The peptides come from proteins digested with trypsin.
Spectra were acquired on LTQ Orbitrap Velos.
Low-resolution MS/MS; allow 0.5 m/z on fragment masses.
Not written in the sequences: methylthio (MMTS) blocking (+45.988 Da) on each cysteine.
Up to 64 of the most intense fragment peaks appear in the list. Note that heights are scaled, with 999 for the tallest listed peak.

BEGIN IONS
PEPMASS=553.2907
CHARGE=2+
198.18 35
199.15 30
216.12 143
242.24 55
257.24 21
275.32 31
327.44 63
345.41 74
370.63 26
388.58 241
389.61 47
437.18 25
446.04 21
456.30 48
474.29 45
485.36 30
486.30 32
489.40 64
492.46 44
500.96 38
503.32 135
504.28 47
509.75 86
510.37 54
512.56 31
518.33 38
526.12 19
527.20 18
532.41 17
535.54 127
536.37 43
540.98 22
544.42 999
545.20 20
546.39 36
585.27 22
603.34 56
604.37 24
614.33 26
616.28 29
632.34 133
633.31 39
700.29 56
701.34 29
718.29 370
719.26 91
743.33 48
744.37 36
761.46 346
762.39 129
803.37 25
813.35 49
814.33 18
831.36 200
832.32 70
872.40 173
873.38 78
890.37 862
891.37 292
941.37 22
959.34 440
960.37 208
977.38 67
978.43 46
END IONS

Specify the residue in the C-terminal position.
Lysine (K).

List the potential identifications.
SKEEEDLKK - 99%

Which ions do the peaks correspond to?
198.18 is b2-H2O; 216.12 is b2; 257.24 is y2-H2O; 275.32 is y2; 456.30 is b4-H2O; 474.29 is b4; 485.36 is y4-H2O; 486.30 is y4-NH3; 503.32 is y4; 504.28 is y4 iso1; 509.75 is y8++; 544.42 is p-H2O++; 585.27 is b5-H2O; 603.34 is b5; 604.37 is b5 iso1; 614.33 is y5-H2O; 632.34 is y5; 633.31 is y5 iso1; 700.29 is b6-H2O; 718.29 is b6; 719.26 is b6 iso1; 743.33 is y6-H2O; 761.46 is y6; 762.39 is y6 iso1; 803.37 is a7; 813.35 is b7-H2O; 831.36 is b7; 832.32 is b7 iso1; 872.40 is y7-H2O; 890.37 is y7; 891.37 is y7 iso1; 941.37 is b8-H2O; 959.34 is b8; 960.37 is b8 iso1